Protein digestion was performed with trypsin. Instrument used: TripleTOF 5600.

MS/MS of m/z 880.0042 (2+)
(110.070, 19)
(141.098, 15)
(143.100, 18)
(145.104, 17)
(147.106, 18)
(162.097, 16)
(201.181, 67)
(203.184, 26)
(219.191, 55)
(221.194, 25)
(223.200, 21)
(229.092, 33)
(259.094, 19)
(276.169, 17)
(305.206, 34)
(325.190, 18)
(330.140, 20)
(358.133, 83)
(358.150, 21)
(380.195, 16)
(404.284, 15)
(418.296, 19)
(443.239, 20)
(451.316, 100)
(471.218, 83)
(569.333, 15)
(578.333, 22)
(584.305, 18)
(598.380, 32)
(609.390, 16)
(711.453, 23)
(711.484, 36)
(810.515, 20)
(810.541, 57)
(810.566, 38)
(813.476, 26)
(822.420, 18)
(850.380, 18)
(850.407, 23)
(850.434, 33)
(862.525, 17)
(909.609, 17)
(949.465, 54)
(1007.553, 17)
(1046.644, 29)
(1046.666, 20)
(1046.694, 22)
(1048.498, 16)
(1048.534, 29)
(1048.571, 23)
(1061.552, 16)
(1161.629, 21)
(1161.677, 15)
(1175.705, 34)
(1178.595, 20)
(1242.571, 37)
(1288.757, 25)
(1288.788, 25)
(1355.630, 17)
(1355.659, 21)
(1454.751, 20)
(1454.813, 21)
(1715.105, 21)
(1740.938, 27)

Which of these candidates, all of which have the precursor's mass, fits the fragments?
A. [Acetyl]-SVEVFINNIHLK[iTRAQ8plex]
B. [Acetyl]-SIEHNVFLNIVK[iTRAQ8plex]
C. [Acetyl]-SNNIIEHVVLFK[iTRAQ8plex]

(C)
The counts of b and y ions that match are 1 for A, 1 for B and 15 for C.

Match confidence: 99%
Explained peaks: 110.070 Imm-H, 330.140 a3, 358.133 b3, 380.195 int IEH, 451.316 y1, 471.218 b4, 584.305 b5, 598.380 y2, 711.484 y3, 810.541 y4, 850.407 b7, 909.609 y5, 949.465 b8, 1046.666 y6, 1048.534 b9, 1161.629 b10, 1175.705 y7, 1288.788 y8